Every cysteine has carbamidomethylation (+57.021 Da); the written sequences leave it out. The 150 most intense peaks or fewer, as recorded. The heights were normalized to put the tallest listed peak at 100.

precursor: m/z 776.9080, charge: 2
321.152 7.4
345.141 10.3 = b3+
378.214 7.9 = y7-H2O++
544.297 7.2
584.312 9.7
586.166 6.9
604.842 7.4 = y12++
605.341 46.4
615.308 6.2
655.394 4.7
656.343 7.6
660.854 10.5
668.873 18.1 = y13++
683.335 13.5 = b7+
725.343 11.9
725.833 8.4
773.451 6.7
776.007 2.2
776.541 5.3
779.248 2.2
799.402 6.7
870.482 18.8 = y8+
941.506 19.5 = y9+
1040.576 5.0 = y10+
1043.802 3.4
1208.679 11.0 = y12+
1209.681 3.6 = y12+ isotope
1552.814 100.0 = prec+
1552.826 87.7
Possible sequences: {"SEQPAVAPAVNKGER": "90%"}
PTMs: none; Theoretical neutral mass: 1551.8005 Da; Mass error: +0.6 ppm; Matched intensity: 47%; Cleavages seen: 5 of 14; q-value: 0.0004; Protein: Acetyltransferase component of pyruvate dehydrogenase complex (aceF, Q57D12); Residues: 125-139; Taxon: Brucella abortus; Precursor neutral mass: 1551.801 Da; Order not fixed by the main ion series: S1-E2, P4-A5, P8-R15

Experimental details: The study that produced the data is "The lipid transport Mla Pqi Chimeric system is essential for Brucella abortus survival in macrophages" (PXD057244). In terms of species, the sample is from Brucella abortus. Experimental condition: material: cell lysate; extract: Strep-tag affinity pull-down of MpcA (MagStrep XT beads). Enzymatic digestion was performed using trypsin. The data come from timsTOF Pro.